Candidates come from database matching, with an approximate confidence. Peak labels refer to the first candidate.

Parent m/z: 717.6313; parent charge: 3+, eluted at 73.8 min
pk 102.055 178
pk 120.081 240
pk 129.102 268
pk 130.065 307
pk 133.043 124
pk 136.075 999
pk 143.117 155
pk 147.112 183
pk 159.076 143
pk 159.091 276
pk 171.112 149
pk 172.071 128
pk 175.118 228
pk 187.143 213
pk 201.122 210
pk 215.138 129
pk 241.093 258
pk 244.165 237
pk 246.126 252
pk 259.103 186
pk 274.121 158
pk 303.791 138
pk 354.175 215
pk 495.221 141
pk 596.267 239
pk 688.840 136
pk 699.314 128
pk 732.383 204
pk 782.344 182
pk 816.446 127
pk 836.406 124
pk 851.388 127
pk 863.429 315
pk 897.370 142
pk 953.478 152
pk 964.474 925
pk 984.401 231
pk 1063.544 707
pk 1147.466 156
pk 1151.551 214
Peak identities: 147.11 y1, 495.22 y4, 596.27 y5, 782.34 y6, 897.37 y7, 984.40 y8, 1147.47 y9, 274.12 b2, 129.10 y1-H2O, 133.04 a1, 246.13 a2, 102.06 immonium E, 136.08 immonium Y, 159.09 immonium W
Rank 1: C[+57.0215]IVDGGWSEYSDWTTC[+57.0215]SK, probability 0.90
Mods: carbamidomethylation on C1 and carbamidomethylation on C16
Monoisotopic mass: 2149.8721 Da
Error: -0.0 ppm
Share of listed intensity explained: 37%
Backbone bonds with an ion: 8 of 17
Measured neutral mass: 2149.872 Da
Order not fixed by the main ion series: C1-I2, V3-E9, T15-S17

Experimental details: The sample was taken from Actinia fragacea. For digestion, trypsin was used. Recorded on Q Exactive HF.